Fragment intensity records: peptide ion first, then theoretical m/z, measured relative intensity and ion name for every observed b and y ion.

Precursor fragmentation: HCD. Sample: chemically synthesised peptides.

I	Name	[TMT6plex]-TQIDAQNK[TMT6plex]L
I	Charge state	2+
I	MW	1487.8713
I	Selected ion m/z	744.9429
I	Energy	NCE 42
#m/z | rel_int | ion
331.218 | 619 | b1
459.276 | 869 | b2
489.360 | 250 | y2
572.361 | 240 | b3
603.403 | 320 | y3
679.396 | 40 | b8(2+)
687.387 | 999 | b4
731.461 | 140 | y4
758.425 | 270 | b5
802.498 | 410 | y5
886.483 | 150 | b6
917.525 | 210 | y6
1000.526 | 120 | b7
1030.609 | 80 | y7
1158.668 | 50 | y8

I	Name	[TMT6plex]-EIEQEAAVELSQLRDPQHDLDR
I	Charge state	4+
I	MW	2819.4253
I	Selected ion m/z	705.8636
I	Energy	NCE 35
#m/z | rel_int | ion
175.119 | 609 | y1
290.146 | 30 | y2
328.162 | 100 | y5(2+)
359.213 | 200 | b1
403.230 | 420 | y3
440.717 | 170 | y7(2+)
472.297 | 619 | b2
518.257 | 110 | y4
576.281 | 70 | y9(2+)
601.339 | 999 | b3
632.823 | 100 | y10(2+)
655.316 | 160 | y5
696.853 | 150 | y11(2+)
729.398 | 819 | b4
740.369 | 509 | y12(2+)
783.374 | 50 | y6
796.911 | 599 | y13(2+)
858.441 | 709 | b5
861.432 | 879 | y14(2+)
880.427 | 859 | y7
910.966 | 470 | y15(2+)
929.478 | 470 | b6
946.485 | 549 | y16(2+)
971.010 | 130 | b15(2+)
982.003 | 260 | y17(2+)
995.454 | 90 | y8
1000.515 | 450 | b7
1046.525 | 130 | y18(2+)
1083.566 | 170 | b17(2+)
1099.583 | 60 | b8
1228.626 | 60 | b9

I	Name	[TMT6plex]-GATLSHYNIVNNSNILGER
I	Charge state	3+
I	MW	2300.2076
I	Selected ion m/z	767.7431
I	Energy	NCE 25
#m/z | rel_int | ion
175.119 | 107 | y1
304.162 | 21 | y2
361.183 | 97 | y3
398.729 | 440 | b6(2+)
459.276 | 21 | b3
474.267 | 64 | y4
480.261 | 279 | b7(2+)
537.282 | 999 | b8(2+)
572.361 | 43 | b4
587.351 | 21 | y5
593.825 | 730 | b9(2+)
643.359 | 301 | b10(2+)
659.393 | 204 | b5
701.394 | 64 | y6
753.389 | 97 | y13(2+)
757.402 | 107 | b12(2+)
788.426 | 129 | y7
796.451 | 129 | b6
800.918 | 54 | b13(2+)
821.918 | 43 | y14(2+)
857.939 | 64 | b14(2+)
902.469 | 129 | y8
914.481 | 150 | b15(2+)
971.023 | 43 | b16(2+)
1016.512 | 451 | y9
1064.055 | 43 | b18(2+)
1073.558 | 150 | b8
1115.580 | 483 | y10
1186.642 | 32 | b9
1228.664 | 118 | y11
1342.707 | 204 | y12
1505.771 | 64 | y13

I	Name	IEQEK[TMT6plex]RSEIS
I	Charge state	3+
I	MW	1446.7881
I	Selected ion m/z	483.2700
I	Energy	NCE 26
#m/z | rel_int | ion
106.050 | 170 | y1
219.134 | 30 | y2
243.134 | 190 | b2
474.787 | 110 | y6(2+)
539.309 | 120 | y7(2+)
550.817 | 80 | b7(2+)
603.338 | 999 | y8(2+)
615.338 | 749 | b8(2+)
667.859 | 739 | y9(2+)
671.880 | 160 | b9(2+)

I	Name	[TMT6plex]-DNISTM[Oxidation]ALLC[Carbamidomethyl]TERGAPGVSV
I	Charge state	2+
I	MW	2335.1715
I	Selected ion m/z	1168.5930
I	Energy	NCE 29
#m/z | rel_int | ion
345.197 | 899 | b1
458.261 | 999 | y5
459.240 | 410 | b2
529.298 | 70 | y6
572.324 | 799 | b3
659.356 | 270 | b4
742.421 | 370 | y8
760.404 | 240 | b5
871.463 | 100 | y9
875.937 | 190 | b13(2+)
907.439 | 130 | b6
939.966 | 709 | b15(2+)
972.511 | 190 | y10
978.476 | 150 | b7
1017.003 | 140 | b17(2+)
1066.537 | 689 | b18(2+)
1091.560 | 440 | b8
1110.053 | 350 | b19(2+)
1132.542 | 420 | y11
1204.645 | 180 | b9
1245.626 | 300 | y12
1358.710 | 190 | y13
1364.675 | 90 | b10
1429.747 | 150 | y14
1576.782 | 80 | y15
1677.830 | 70 | y16
1764.862 | 130 | y17
1877.946 | 60 | y18
1878.925 | 130 | b15

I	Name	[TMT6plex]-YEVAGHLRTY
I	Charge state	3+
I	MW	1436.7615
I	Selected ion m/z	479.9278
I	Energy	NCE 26
#m/z | rel_int | ion
182.081 | 100 | y1
283.129 | 30 | y2
345.190 | 539 | y5(2+)
373.701 | 340 | y6(2+)
393.234 | 140 | b1
409.219 | 180 | y7(2+)
439.230 | 190 | y3
443.735 | 170 | b6(2+)
458.754 | 90 | y8(2+)
500.277 | 30 | b7(2+)
522.276 | 999 | b2
523.275 | 410 | y9(2+)
552.314 | 849 | y4
578.327 | 40 | b8(2+)
621.345 | 999 | b3
628.851 | 170 | b9(2+)
689.373 | 290 | y5
692.382 | 350 | b4
746.394 | 659 | y6
749.403 | 849 | b5
817.432 | 360 | y7

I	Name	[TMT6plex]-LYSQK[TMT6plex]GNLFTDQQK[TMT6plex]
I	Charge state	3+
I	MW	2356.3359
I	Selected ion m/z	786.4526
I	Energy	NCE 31
#m/z | rel_int | ion
343.254 | 360 | b1
376.276 | 330 | y1
424.737 | 10 | y5(2+)
498.272 | 20 | y6(2+)
504.334 | 180 | y2
506.318 | 160 | b2
539.837 | 220 | b5(2+)
568.347 | 110 | b6(2+)
593.350 | 60 | b3
625.369 | 490 | b7(2+)
632.393 | 799 | y3
681.911 | 589 | b8(2+)
721.408 | 60 | b4
747.420 | 240 | y4
755.445 | 539 | b9(2+)
805.969 | 210 | b10(2+)
818.975 | 90 | y10(2+)
848.468 | 370 | y5
863.482 | 999 | b11(2+)
883.004 | 60 | y11(2+)
926.520 | 190 | y12(2+)
927.512 | 170 | b12(2+)
991.541 | 140 | b13(2+)
995.536 | 270 | y6
1008.052 | 350 | y13(2+)
1078.666 | 20 | b5
1108.620 | 90 | y7
1135.688 | 10 | b6
1222.663 | 30 | y8
1249.730 | 20 | b7
1279.684 | 80 | y9
1362.815 | 20 | b8
1509.883 | 20 | b9
1725.958 | 20 | b11

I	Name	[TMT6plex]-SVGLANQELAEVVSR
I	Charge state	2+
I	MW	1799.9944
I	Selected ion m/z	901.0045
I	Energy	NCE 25
#m/z | rel_int | ion
175.119 | 579 | y1
262.151 | 237 | y2
317.202 | 710 | b1
361.219 | 237 | y3
416.271 | 999 | b2
460.288 | 605 | y4
473.292 | 394 | b3
586.376 | 815 | b4
589.330 | 237 | y5
657.413 | 631 | b5
660.367 | 263 | y6
742.907 | 158 | y14(2+)
771.456 | 315 | b6
773.452 | 447 | y7
899.515 | 289 | b7
1028.557 | 631 | b8
1030.553 | 263 | y9
1141.641 | 263 | b9
1144.596 | 500 | y10
1212.679 | 184 | b10
1215.633 | 605 | y11
1341.721 | 473 | b11
1385.738 | 710 | y13
1440.790 | 184 | b12
1484.807 | 421 | y14
1539.858 | 105 | b13
1626.890 | 158 | b14

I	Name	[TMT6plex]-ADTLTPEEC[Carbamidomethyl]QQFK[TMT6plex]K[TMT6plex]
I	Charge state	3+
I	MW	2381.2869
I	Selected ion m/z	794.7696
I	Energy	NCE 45
#m/z | rel_int | ion
301.207 | 230 | b1
367.270 | 20 | y2(2+)
376.276 | 370 | y1
416.234 | 999 | b2
440.805 | 20 | y3(2+)
517.282 | 759 | b3
568.863 | 10 | y5(2+)
630.366 | 549 | b4
648.879 | 30 | y6(2+)
713.400 | 230 | y7(2+)
731.414 | 380 | b5
733.534 | 110 | y2
826.448 | 40 | y9(2+)
828.466 | 10 | b6
880.602 | 90 | y3
957.509 | 70 | b7
1008.661 | 40 | y4
1086.552 | 50 | b8
1136.719 | 20 | y5
1246.582 | 20 | b9
1296.750 | 20 | y6
1425.792 | 10 | y7
1651.888 | 30 | y9